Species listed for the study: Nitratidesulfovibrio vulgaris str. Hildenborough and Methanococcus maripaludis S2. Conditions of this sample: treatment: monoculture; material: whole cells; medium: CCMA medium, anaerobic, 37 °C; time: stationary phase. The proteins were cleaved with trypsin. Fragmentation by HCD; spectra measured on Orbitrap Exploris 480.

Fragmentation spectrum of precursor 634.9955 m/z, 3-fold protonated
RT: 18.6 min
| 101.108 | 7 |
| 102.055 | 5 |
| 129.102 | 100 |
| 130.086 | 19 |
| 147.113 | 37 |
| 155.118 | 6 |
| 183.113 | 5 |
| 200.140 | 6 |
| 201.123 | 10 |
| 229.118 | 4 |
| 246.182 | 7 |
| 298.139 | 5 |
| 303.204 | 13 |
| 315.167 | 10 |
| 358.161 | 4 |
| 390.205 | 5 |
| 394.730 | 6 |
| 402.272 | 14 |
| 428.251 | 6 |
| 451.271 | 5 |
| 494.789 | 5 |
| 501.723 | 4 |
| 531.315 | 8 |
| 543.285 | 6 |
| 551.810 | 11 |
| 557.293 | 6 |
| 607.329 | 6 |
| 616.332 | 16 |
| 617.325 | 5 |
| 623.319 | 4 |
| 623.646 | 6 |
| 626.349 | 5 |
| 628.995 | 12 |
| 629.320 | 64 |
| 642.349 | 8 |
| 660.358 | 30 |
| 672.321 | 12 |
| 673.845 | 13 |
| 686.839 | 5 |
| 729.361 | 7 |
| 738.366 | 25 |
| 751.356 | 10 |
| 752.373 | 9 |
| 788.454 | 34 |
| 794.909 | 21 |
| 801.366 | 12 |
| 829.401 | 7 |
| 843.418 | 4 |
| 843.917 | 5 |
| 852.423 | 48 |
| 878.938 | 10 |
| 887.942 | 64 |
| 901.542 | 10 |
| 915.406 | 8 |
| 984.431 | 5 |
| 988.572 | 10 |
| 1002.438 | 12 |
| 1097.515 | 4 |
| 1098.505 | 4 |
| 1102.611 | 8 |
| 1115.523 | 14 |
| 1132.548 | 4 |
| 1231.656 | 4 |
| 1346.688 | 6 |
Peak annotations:
101.108  a1
102.055  Imm-E
129.102  y1-H2O
130.086  y1-NH3
147.113  y1
183.113  b2-NH3
200.140  b2
201.123  int SL
229.118  int DI
246.182  y2
298.139  b3-NH3
303.204  y3
315.167  b3
358.161  int DIE
394.730  y7 2+
402.272  y4
428.251  b4
451.271  y8 2+
494.789  y9 2+
501.723  b9 2+
531.315  y5
551.810  y10 2+
557.293  b5
607.329  y11-H2O 2+
616.332  y11 2+
628.995  precursor-H2O 3+
629.320  precursor-NH3 3+
642.349  y6-H2O
660.358  y6
672.321  b6
673.845  y12 2+
686.839  b12 2+
729.361  y13-H2O 2+
738.366  y13 2+
751.356  b13 2+
788.454  y7
794.909  y14 2+
801.366  b7
829.401  b15 2+
843.418  y15-H2O 2+
843.917  y15-NH3 2+
852.423  y15 2+
878.938  b16 2+
887.942  y16 2+
901.542  y8
915.406  b8
984.431  b9-H2O
988.572  y9
1002.438  b9
1097.515  b10-H2O
1098.505  b10-NH3
1102.611  y10
1115.523  b10
1231.656  y11
1346.688  y12
Suggested sequence: KADIEDENSLKEEVGVK
Est. probability: 99%
Competing matches: n/a
Modifications: none
Molecular formula: C80H135N21O32
Calculated monoisotopic mass: 1901.9582 Da
Error: +3.4 ppm
Organism: Methanococcus maripaludis
Residues the ladder does not order: none